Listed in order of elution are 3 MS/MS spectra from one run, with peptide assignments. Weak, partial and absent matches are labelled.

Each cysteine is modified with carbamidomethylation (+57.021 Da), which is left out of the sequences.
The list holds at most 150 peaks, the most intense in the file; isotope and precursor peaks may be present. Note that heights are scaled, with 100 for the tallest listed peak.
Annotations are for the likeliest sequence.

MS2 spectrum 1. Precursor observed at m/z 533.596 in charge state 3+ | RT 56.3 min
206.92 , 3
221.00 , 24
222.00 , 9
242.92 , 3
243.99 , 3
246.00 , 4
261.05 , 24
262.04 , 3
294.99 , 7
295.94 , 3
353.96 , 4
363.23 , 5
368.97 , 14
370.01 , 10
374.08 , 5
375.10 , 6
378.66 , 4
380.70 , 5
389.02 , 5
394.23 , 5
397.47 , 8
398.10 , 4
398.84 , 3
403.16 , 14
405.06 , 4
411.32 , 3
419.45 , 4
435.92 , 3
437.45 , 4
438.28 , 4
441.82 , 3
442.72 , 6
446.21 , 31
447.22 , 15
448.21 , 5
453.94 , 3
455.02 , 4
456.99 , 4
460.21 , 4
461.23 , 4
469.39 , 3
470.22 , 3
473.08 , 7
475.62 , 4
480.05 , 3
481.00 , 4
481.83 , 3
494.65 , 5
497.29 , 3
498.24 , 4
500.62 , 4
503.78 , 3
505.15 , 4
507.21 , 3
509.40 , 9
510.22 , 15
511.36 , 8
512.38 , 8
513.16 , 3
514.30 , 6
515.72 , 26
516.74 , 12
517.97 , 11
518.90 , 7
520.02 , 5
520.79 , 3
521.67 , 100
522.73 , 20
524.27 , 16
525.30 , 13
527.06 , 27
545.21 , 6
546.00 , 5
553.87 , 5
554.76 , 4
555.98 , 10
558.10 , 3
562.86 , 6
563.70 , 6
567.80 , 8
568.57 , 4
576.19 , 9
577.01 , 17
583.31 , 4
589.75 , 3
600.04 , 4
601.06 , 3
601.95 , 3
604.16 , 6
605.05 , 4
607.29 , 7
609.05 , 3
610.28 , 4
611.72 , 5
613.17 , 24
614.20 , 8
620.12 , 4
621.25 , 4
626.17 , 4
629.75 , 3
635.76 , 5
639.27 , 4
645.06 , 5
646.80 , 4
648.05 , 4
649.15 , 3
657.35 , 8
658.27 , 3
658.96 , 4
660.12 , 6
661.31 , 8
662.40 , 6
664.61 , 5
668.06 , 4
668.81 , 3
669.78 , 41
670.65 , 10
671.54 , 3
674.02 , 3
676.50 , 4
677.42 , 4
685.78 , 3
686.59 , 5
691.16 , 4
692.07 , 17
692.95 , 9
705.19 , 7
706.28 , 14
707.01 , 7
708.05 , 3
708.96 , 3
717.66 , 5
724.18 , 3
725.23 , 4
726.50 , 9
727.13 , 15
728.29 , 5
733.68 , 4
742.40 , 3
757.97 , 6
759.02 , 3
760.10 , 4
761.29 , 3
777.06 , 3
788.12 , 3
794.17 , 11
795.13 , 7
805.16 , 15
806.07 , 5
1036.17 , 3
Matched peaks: 261.05: y2, 374.08: y3, 403.16: b7^2+, 446.21: b8^2+, 613.17: b11^2+, 620.12: y5, 669.78: b12^2+, 692.07: b6, 692.95: b6 isotope, 794.17: y7, 795.13: y7 isotope, 805.16: b7, 806.07: b7 isotope
Proposed peptide: QFSAEEISSM(ox)VLNK
Assignment confidence: 0.99
Mods: oxidation on M10; Molecular formula: C68H111N17O25S; Backbone bonds with an ion: 6 of 13; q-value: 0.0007

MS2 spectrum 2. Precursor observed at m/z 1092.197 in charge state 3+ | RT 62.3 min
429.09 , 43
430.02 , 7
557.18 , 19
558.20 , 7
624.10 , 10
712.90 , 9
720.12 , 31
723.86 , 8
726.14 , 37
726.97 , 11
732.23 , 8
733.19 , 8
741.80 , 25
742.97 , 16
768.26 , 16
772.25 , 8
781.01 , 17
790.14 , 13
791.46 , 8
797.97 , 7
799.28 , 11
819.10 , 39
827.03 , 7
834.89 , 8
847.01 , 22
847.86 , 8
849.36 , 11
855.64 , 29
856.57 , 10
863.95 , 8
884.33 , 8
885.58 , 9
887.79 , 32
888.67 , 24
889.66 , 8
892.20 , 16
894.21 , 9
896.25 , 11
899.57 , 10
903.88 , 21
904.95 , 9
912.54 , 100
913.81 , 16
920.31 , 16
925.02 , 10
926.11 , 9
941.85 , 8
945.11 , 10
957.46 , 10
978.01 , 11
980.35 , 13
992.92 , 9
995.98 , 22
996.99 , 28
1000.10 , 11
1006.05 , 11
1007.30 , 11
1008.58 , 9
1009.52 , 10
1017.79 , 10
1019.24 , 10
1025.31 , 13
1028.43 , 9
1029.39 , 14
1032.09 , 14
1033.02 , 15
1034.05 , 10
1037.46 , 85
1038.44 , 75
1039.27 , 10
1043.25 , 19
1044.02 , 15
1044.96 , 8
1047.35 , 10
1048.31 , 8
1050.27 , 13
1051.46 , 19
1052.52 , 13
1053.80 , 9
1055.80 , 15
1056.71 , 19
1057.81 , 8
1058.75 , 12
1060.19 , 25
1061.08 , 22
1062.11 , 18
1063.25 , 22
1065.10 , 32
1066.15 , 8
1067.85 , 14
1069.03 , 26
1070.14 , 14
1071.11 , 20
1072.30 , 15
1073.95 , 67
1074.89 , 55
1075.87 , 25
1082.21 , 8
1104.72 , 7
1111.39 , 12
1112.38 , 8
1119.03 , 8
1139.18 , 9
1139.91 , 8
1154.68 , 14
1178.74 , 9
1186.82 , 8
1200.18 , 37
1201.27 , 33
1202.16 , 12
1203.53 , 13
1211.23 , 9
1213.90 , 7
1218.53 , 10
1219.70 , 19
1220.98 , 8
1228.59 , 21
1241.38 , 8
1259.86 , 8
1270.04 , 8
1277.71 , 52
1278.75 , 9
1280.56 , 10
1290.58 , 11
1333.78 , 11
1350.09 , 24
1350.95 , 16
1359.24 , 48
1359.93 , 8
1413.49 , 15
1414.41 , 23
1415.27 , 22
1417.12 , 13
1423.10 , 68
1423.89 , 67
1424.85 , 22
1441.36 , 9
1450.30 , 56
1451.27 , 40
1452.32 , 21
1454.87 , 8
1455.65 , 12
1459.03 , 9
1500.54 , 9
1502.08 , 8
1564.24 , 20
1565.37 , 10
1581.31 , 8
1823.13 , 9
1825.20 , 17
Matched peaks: 429.09: y4, 430.02: y4 isotope, 557.18: y5, 558.20: y5 isotope, 720.12: y6, 741.80: b14^2+, 791.46: b15^2+, 819.10: y7, 896.25: y16^2+, 912.54: b17^2+, 1017.79: b19^2+, 1037.46: y19^2+, 1139.91: y21^2+, 1200.18: b11, 1201.27: b11 isotope, 1203.53: y22^2+, 1277.71: b24^2+, 1359.24: b25^2+, 1423.10: b26^2+, 1450.30: y13, 1451.27: y13 isotope, 1454.87: y26^2+, 1564.24: b29^2+
Proposed peptide: HAGVCLETQGFPNAVNQPNFSSVVYQPGQK with an M+1 precursor
Assignment confidence: 0.99
Mods: only the fixed ones; Molecular formula: C144H217N41O45S; Backbone bonds with an ion: 13 of 29; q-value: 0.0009

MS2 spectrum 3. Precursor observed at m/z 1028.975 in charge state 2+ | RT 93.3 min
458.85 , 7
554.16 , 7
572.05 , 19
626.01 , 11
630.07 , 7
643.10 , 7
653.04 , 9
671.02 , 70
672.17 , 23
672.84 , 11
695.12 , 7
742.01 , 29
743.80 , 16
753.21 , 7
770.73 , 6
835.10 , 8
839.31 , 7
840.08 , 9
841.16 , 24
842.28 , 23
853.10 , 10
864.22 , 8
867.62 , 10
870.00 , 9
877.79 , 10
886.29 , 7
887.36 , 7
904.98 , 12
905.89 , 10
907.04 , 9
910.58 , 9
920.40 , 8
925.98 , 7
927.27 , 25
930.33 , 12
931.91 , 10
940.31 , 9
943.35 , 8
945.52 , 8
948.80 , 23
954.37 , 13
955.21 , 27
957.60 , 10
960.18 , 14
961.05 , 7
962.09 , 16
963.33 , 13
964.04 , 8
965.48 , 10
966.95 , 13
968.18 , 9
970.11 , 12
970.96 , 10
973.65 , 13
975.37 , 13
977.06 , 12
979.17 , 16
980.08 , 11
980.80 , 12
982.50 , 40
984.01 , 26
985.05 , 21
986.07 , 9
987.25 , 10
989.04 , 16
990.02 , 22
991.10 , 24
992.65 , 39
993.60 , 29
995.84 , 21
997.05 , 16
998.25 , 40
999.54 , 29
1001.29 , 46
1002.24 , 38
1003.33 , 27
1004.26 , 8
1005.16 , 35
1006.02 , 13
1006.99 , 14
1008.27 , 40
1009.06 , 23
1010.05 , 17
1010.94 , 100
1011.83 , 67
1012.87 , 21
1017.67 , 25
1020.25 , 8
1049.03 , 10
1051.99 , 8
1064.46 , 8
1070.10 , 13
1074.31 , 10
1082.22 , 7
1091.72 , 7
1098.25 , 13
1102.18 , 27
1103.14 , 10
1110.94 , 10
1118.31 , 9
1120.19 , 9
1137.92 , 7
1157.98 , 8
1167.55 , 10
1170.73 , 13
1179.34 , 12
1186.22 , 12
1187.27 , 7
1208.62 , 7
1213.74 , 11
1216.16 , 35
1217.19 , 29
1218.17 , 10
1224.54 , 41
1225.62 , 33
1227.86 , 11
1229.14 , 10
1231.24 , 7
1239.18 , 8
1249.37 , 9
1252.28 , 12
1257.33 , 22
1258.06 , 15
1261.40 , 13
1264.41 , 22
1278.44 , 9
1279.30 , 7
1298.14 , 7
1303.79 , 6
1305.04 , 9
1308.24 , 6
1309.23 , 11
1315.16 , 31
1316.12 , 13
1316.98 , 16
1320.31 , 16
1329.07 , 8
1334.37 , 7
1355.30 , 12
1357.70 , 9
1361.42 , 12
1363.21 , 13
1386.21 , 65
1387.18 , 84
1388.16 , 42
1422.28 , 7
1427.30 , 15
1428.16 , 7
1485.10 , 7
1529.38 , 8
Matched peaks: 458.85: b4, 572.05: b5, 630.07: y5, 643.10: a6, 653.04: b6-H2O, 671.02: b6, 672.17: b6 isotope, 742.01: b7, 841.16: b8, 955.21: b9, 987.25: y8, 1070.10: b10, 1102.18: y9, 1103.14: y9 isotope, 1216.16: y10, 1217.19: y10 isotope, 1315.16: y11, 1316.12: y11 isotope, 1386.21: y12, 1427.30: b13, 1428.16: b13 isotope
Proposed peptide: DDVELVAVNDPFITTDYM
Assignment confidence: 0.25

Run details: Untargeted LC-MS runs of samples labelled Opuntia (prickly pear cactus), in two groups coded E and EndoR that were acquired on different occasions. For digestion, trypsin was used. The data were collected using CID fragmentation. Expect fragment mass errors of up to 0.5 m/z.